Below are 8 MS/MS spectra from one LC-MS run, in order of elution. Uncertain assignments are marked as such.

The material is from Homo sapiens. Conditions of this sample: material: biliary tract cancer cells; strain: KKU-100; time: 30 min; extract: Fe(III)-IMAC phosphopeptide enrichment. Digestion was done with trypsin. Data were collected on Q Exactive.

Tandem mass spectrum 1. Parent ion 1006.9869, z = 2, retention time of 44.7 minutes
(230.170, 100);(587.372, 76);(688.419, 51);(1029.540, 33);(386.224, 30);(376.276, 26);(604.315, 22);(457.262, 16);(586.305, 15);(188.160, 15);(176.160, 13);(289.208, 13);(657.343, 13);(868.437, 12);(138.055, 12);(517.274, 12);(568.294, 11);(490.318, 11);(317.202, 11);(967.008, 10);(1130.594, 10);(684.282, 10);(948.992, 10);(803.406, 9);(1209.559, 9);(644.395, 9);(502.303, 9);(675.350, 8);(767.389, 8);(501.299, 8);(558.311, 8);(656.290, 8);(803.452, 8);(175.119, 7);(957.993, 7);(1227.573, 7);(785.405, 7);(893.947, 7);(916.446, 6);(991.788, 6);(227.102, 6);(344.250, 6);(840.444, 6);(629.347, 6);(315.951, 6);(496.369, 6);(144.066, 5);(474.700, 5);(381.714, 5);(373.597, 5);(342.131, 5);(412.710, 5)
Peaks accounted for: 376.28 [y1]; 490.32 [y2]; 587.37 [y3]; 688.42 [y4]; 803.45 [y5]; 1029.54 [y7]; 1130.59 [y8]; 317.20 [b1]; 684.28 [b4]; 386.22 [b2-H3PO4]; 457.26 [b3-H3PO4]; 586.31 [b4-H3PO4]; 657.34 [b5-H3PO4]; 785.41 [b6-H3PO4]; 1227.57 [b10-H3PO4]; 289.21 [a1]; 656.29 [a4]; 957.99 [prec-H3PO4++]; 227.10 [internal PE]; 342.13 [internal PED]; 230.17 [tag ion]
Rank 1: [TMT6plex]-SS[Phospho]AEAQTPEDTPNK[TMT6plex]
Assignment confidence: 0.90
Alternatives: [TMT6plex]-SSAEAQT[Phospho]PEDTPNK[TMT6plex] (confidence 0.05)
The site of the modification is ambiguous.
Matched intensity: 63%

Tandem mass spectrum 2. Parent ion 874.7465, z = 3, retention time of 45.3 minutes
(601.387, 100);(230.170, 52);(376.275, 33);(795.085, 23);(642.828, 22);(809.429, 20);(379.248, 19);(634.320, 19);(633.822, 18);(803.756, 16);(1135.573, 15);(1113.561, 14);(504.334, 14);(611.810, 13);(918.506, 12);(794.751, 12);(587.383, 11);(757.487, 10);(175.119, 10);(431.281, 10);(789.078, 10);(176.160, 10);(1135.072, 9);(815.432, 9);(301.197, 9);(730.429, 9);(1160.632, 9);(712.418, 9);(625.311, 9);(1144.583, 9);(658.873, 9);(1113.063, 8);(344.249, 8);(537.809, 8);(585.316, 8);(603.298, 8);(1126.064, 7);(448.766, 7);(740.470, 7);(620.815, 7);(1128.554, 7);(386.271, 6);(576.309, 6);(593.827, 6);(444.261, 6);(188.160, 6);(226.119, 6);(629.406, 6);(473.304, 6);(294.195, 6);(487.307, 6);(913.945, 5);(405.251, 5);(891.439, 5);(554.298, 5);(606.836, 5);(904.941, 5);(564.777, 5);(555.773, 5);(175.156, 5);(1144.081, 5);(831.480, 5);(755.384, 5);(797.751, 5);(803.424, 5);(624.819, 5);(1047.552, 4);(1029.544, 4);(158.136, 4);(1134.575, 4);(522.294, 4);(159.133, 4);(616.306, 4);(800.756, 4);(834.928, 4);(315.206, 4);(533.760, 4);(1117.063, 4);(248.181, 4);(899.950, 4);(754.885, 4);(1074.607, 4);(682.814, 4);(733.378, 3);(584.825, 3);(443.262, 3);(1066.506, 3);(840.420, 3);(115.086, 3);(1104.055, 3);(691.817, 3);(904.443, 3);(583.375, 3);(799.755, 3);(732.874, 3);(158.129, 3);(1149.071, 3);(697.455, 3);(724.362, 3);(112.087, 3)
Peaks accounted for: 376.28 [y1]; 504.33 [y2]; 601.39 [y3]; 301.20 [y3++]; 730.43 [y4]; 831.48 [y5]; 386.27 [b1]; 473.30 [b2]; 629.41 [b3]; 315.21 [b3++]; 691.82 [b10++]; 487.31 [y2-NH3]; 583.38 [y3-H2O]; 712.42 [y4-H2O]; 1029.54 [y7-H3PO4]; 405.25 [b5-H3PO4++]; 448.77 [b6-H3PO4++]; 585.32 [b9-H3PO4++]; 642.83 [b10-H3PO4++]; 682.81 [b10-H2O++]; 112.09 [imm R-NH3]; 230.17 [tag ion]
Rank 1: [TMT6plex]-RSRPT[Phospho]SEGSDIES[Phospho]TEPQK[TMT6plex]
Assignment confidence: 0.40
Alternatives: [TMT6plex]-RSRPTSEGS[Phospho]DIES[Phospho]TEPQK[TMT6plex] (confidence 0.25); [TMT6plex]-RSRPT[Phospho]SEGS[Phospho]DIESTEPQK[TMT6plex] (confidence 0.15); [TMT6plex]-RSRPTS[Phospho]EGSDIES[Phospho]TEPQK[TMT6plex] (confidence 0.10)
The site of the modification is ambiguous.

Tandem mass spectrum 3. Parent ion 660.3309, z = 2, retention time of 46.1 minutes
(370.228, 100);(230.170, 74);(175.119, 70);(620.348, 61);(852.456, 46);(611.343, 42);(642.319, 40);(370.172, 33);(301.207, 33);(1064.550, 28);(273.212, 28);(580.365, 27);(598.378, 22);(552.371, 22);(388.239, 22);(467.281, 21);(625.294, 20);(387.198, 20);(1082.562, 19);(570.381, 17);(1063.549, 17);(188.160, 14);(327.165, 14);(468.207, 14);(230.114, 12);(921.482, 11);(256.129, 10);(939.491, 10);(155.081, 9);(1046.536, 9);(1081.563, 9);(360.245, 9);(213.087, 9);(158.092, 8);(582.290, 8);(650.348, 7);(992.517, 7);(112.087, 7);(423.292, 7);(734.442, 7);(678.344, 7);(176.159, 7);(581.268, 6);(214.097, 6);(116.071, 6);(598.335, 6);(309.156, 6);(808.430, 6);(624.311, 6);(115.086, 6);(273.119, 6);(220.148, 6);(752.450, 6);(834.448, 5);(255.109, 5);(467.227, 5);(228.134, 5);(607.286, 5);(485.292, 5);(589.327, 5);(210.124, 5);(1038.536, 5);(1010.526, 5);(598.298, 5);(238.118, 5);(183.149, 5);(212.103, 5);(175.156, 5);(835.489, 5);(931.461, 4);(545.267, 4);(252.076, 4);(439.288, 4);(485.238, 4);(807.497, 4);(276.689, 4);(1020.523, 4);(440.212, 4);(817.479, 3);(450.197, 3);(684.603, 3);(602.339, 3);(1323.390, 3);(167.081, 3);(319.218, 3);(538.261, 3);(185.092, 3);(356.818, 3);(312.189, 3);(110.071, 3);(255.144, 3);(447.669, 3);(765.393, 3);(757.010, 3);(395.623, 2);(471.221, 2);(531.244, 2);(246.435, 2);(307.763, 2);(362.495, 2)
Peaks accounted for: 175.12 [y1]; 387.20 [y3]; 545.27 [y5]; 642.32 [y6]; 852.46 [y8]; 301.21 [b1]; 468.21 [b2]; 678.34 [b4]; 158.09 [y1-NH3]; 273.12 [y2-NH3]; 370.17 [y3-NH3]; 471.22 [y4-NH3]; 624.31 [y6-H2O]; 625.29 [y6-NH3]; 834.45 [y8-H2O]; 921.48 [y9-H3PO4]; 370.23 [b2-H3PO4]; 450.20 [b2-H2O]; 467.28 [b3-H3PO4]; 580.37 [b4-H3PO4]; 734.44 [b6-H3PO4]; 835.49 [b7-H3PO4]; 273.21 [a1]; 440.21 [a2]; 650.35 [a4]; 611.34 [prec-H3PO4++]; 155.08 [internal PG]; 185.09 [internal PD-CO]; 213.09 [internal PD]; 238.12 [internal PGT-H2O]; 256.13 [internal PGT]; 112.09 [imm R-NH3]; 230.17 [tag ion]
Rank 1: [TMT6plex]-AS[Phospho]PIPGTPDR
Assignment confidence: 0.99
Matched intensity: 57%

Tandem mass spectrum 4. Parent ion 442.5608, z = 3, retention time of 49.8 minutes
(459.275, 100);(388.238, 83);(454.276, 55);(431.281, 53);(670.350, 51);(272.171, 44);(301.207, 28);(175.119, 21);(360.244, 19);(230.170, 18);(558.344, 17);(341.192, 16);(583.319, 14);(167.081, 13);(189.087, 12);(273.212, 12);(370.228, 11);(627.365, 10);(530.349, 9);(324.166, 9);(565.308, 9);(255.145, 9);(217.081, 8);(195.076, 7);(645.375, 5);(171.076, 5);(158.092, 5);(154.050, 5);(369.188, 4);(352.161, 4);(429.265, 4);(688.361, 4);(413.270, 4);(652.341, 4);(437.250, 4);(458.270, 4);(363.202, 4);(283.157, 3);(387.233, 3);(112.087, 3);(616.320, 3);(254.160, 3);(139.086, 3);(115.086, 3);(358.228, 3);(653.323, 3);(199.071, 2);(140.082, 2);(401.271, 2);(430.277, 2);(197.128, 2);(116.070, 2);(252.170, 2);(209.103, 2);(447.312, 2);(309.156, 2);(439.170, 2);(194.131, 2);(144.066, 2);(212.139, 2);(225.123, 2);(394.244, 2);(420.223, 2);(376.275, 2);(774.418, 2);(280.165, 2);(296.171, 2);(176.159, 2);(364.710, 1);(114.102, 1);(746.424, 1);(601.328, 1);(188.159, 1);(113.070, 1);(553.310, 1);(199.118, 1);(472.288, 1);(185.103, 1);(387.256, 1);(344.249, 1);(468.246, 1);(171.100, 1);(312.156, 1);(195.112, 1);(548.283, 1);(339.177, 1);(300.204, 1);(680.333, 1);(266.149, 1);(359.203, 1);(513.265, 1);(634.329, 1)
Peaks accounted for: 175.12 [y1]; 272.17 [y2]; 439.17 [y3]; 301.21 [b1]; 388.24 [b2]; 459.28 [b3]; 558.34 [b4]; 645.38 [b5]; 774.42 [b6]; 158.09 [y1-NH3]; 254.16 [y2-H2O]; 255.15 [y2-NH3]; 341.19 [y3-H3PO4]; 171.10 [y3-H3PO4++]; 454.28 [y4-H3PO4]; 583.32 [y5-H3PO4]; 670.35 [y6-H3PO4]; 370.23 [b2-H2O]; 627.37 [b5-H2O]; 273.21 [a1]; 360.24 [a2]; 431.28 [a3]; 530.35 [a4]; 746.42 [a6]; 189.09 [internal SE-CO]; 199.07 [internal SE-H2O]; 217.08 [internal SE]; 112.09 [imm R-NH3]; 230.17 [tag ion]
Rank 1: [TMT6plex]-ASAVSELS[Phospho]PR
Assignment confidence: 0.99
Matched intensity: 79%

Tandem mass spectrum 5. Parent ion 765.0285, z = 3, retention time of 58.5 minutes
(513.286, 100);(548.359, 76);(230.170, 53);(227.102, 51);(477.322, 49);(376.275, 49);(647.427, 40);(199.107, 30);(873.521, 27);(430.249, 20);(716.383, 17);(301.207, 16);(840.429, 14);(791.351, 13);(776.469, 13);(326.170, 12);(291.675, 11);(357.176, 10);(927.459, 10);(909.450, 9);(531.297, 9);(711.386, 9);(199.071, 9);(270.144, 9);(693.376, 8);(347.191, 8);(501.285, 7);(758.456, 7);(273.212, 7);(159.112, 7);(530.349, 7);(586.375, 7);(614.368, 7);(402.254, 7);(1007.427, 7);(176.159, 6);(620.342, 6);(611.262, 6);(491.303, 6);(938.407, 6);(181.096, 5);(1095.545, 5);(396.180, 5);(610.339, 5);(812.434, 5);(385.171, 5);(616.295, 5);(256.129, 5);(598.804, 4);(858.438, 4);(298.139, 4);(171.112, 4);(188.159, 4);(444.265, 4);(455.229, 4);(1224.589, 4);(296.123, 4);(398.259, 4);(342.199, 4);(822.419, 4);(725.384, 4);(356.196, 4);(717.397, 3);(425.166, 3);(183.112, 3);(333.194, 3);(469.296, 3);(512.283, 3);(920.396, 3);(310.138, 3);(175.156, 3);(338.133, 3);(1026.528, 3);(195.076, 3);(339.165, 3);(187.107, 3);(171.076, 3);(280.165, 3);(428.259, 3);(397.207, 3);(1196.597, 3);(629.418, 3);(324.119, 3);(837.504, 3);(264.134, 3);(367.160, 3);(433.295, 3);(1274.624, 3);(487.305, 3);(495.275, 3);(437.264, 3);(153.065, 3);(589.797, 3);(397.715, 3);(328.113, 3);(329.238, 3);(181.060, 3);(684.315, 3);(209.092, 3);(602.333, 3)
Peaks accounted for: 376.28 [y1]; 477.32 [y2]; 548.36 [y3]; 647.43 [y4]; 776.47 [y5]; 873.52 [y6]; 437.26 [y6++]; 301.21 [b1]; 430.25 [b2]; 611.26 [b3]; 938.41 [b6]; 530.35 [y3-H2O]; 629.42 [y4-H2O]; 758.46 [y5-H2O]; 428.26 [y6-H2O++]; 513.29 [b3-H3PO4]; 610.34 [b4-H3PO4]; 711.39 [b5-H3PO4]; 791.35 [b5-H2O]; 840.43 [b6-H3PO4]; 920.40 [b6-H2O]; 927.46 [b7-H3PO4]; 1007.43 [b7-H2O]; 1026.53 [b8-H3PO4]; 273.21 [a1]; 402.25 [a2]; 159.11 [internal SV-CO]; 171.11 [internal VA]; 181.10 [internal PT-H2O]; 187.11 [internal SV]; 199.11 [internal PT]; 209.09 [internal EP-H2O]; 227.10 [internal EP]; 326.17 [internal PEV]; 397.21 [internal PEVA]; 230.17 [tag ion]
Rank 1: [TMT6plex]-AET[Phospho]PTESVS[Phospho]EPEVATK[TMT6plex]
Assignment confidence: 0.98
Matched intensity: 69%

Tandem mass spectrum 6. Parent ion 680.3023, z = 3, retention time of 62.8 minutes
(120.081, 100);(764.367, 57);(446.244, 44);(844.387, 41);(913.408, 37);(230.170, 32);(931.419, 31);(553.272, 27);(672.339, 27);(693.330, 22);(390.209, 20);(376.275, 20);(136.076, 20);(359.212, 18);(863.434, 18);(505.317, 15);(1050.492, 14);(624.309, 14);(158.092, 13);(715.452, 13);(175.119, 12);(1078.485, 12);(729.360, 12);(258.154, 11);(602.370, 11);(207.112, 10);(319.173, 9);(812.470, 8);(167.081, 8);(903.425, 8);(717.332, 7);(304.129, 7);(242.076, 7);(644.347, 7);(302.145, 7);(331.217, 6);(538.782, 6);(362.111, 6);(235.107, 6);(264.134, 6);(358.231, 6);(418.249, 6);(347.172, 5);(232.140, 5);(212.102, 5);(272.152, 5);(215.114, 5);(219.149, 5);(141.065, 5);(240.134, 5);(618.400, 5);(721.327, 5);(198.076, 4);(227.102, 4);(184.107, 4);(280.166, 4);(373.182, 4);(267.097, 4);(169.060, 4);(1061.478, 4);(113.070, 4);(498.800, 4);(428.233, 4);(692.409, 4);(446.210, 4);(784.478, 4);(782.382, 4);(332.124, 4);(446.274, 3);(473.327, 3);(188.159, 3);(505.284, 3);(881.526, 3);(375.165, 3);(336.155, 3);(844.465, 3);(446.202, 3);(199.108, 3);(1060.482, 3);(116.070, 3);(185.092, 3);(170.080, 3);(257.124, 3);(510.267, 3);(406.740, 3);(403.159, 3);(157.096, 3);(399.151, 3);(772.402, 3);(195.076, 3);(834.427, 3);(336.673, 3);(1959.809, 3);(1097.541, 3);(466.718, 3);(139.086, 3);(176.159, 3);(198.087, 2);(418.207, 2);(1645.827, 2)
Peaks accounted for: 175.12 [y1]; 232.14 [y2]; 319.17 [y3]; 390.21 [y4]; 553.27 [y5]; 624.31 [y6]; 359.21 [b1]; 446.24 [b2]; 672.34 [b4]; 729.36 [b5]; 844.39 [b6]; 931.42 [b7]; 1078.49 [b8]; 158.09 [y1-NH3]; 215.11 [y2-NH3]; 302.15 [y3-NH3]; 373.18 [y4-NH3]; 693.33 [y7-H3PO4]; 347.17 [y7-H3PO4++]; 764.37 [y8-H3PO4]; 863.43 [y9-H3PO4]; 1097.54 [y11-H3PO4]; 428.23 [b2-H2O]; 913.41 [b7-H2O]; 1060.48 [b8-H2O]; 331.22 [a1]; 418.25 [a2]; 644.35 [a4]; 903.43 [a7]; 1050.49 [a8]; 157.10 [internal SP-CO]; 167.08 [internal SP-H2O]; 185.09 [internal SP]; 199.11 [internal PE-CO]; 207.11 [internal SF-CO]; 227.10 [internal PE]; 235.11 [internal SF]; 399.15 [internal PEGD]; 120.08 [imm F]; 136.08 [imm Y]; 230.17 [tag ion]; 1061.48 [b8-H2O isotope]
Rank 1: [TMT6plex]-ESPEGDSFVAS[Phospho]AYASGR
Assignment confidence: 0.99
Matched intensity: 71%

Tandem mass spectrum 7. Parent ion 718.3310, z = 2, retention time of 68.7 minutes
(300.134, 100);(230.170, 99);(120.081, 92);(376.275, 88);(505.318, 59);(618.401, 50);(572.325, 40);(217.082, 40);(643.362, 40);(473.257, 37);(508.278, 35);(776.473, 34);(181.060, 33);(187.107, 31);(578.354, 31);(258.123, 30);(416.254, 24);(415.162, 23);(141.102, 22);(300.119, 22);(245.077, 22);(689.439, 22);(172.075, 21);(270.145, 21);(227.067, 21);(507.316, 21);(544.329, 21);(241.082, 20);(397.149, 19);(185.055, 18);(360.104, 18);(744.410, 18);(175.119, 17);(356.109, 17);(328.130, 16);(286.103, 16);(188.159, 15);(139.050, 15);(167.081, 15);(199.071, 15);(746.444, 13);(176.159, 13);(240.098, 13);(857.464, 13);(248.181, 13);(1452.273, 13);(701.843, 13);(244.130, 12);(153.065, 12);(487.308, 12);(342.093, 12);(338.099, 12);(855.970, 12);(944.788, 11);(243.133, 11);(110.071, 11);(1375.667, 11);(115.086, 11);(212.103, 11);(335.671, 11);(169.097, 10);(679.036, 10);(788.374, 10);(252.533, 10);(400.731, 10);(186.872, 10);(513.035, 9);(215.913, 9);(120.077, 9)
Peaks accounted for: 376.28 [y1]; 505.32 [y2]; 618.40 [y3]; 689.44 [y4]; 776.47 [y5]; 217.08 [b2]; 487.31 [y2-H2O]; 199.07 [b2-H2O]; 120.08 [imm F]; 230.17 [tag ion]
Rank 1: [Acetyl]-SSFS[Phospho]ESALEK[TMT6plex]
Assignment confidence: 0.95
Matched intensity: 31%

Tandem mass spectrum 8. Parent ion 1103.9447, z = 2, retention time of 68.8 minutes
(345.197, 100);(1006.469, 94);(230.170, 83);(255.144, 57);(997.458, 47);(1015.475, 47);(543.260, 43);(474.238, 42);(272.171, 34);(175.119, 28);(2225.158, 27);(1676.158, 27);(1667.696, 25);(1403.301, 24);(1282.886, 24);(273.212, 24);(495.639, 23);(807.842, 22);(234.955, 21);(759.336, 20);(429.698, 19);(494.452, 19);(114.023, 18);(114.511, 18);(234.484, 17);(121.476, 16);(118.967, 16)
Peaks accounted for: 175.12 [y1]; 272.17 [y2]; 345.20 [b1]; 474.24 [b2]; 255.14 [y2-NH3]; 543.26 [b3-H3PO4]; 759.34 [b5-H3PO4]; 230.17 [tag ion]
Rank 1: [TMT6plex]-DES[Phospho]TDS[Phospho]GLSMSSYSVPR
Assignment confidence: 0.15
Alternatives: [TMT6plex]-DES[Phospho]TDSGLS[Phospho]MSSYSVPR (confidence 0.15); [TMT6plex]-DES[Phospho]TDSGLSMSS[Phospho]YSVPR (confidence 0.15); [TMT6plex]-DES[Phospho]TDSGLSMS[Phospho]SYSVPR (confidence 0.15)
The site of the modification is ambiguous.